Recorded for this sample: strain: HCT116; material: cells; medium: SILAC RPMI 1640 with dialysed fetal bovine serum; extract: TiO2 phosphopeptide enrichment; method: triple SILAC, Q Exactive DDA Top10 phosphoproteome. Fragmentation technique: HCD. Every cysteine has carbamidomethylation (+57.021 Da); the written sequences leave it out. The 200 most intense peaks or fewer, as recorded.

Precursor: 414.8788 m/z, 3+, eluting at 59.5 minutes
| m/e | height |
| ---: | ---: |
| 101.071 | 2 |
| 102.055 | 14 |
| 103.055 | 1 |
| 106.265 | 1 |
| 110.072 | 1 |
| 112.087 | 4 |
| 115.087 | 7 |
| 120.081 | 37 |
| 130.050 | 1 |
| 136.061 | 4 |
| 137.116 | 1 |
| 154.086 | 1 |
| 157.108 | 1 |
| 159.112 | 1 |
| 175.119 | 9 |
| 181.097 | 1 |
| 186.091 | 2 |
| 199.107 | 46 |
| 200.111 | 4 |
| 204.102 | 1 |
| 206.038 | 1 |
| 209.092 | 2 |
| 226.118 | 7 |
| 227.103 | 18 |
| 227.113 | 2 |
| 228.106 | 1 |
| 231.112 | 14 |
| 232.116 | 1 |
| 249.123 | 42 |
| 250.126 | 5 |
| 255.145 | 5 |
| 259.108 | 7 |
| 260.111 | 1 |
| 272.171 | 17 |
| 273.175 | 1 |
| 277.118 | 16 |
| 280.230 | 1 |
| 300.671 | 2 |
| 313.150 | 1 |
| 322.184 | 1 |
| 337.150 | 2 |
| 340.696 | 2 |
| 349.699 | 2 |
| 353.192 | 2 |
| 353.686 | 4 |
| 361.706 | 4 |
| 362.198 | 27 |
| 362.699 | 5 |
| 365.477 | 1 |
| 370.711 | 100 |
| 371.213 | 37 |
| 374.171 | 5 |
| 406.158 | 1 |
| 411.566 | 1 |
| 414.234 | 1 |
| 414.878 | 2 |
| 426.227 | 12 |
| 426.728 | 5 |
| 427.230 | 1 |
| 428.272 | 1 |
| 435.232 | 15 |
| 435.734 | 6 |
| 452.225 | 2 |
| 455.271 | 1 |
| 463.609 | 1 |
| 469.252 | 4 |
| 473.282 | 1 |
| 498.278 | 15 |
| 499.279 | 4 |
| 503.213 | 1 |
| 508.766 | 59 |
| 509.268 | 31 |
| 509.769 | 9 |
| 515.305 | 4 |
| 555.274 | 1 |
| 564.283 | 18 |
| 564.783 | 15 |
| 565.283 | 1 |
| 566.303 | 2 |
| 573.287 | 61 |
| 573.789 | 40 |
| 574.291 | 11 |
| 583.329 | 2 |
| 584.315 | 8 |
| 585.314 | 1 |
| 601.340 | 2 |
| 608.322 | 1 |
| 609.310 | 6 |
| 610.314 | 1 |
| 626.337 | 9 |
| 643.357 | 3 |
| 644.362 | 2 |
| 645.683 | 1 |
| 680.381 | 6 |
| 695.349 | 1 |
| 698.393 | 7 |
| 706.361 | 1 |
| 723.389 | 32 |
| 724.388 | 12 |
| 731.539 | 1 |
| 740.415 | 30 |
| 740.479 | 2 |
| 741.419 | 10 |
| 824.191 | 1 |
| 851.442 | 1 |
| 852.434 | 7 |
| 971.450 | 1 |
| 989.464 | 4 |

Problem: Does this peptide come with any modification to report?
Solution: No.

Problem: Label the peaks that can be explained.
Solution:
y1: 175.119
y2: 272.171
y3: 428.272
y4: 515.305
y5: 643.357
y5^2+: 322.184
y6: 740.415
y6^2+: 370.711
y7^2+: 435.232
y8^2+: 508.766
y9^2+: 573.287
b2: 227.103
b3: 374.171
b4: 503.213
b8: 971.450
y1-H2O: 157.108
y2-NH3: 255.145
y4-NH3: 498.278
y5-NH3: 626.337
y6-NH3: 723.389
y6-H2O^2+: 361.706
y6-NH3^2+: 362.198
y7-H2O: 851.442
y7-NH3: 852.434
y7-H2O^2+: 426.227
y9-H2O^2+: 564.283
b2-H2O: 209.092
a2: 199.107
p^3+: 414.878
int(PQ): 226.118
int(EF-CO): 249.123
int(EF-H2O): 259.108
int(EF): 277.118
int(PQS): 313.150
int(EFE): 406.158
int(PQSR): 469.252
int(PQSRP): 566.303
imm(Q): 101.071
imm(E): 102.055
imm(R-NH3): 112.087
imm(F): 120.081
a2 iso1: 200.111
b2 iso1: 228.106
int(EF-CO) iso1: 250.126
int(EF-H2O) iso1: 260.111
y2 iso1: 273.175
y6-NH3^2+ iso1: 362.699
y6^2+ iso1: 371.213
y7-H2O^2+ iso1: 426.728
y7-H2O^2+ iso2: 427.230
y7^2+ iso1: 435.734
y4-NH3 iso1: 499.279
y8^2+ iso1: 509.268
y8^2+ iso2: 509.769
y9-H2O^2+ iso1: 564.783
y9-H2O^2+ iso2: 565.283
y9^2+ iso1: 573.789
y9^2+ iso2: 574.291
y5 iso1: 644.362
y6-NH3 iso1: 724.388
y6 iso1: 741.419

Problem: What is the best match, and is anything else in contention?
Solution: PEFEPQSRPR, confident

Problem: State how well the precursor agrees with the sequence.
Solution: Compared with the calculated m/z (414.8790), the error amounts to -0.6 ppm.

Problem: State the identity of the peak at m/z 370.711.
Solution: At m/z 370.711 the ion is y6^2+, which denotes the last 6 residues (PQSRPR), charge 2+.

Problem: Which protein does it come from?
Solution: Forkhead box protein O3B (FOXO3B, A0A2Z4LIS9), residues 105 to 114 (not unique: other genes encoding it, 1).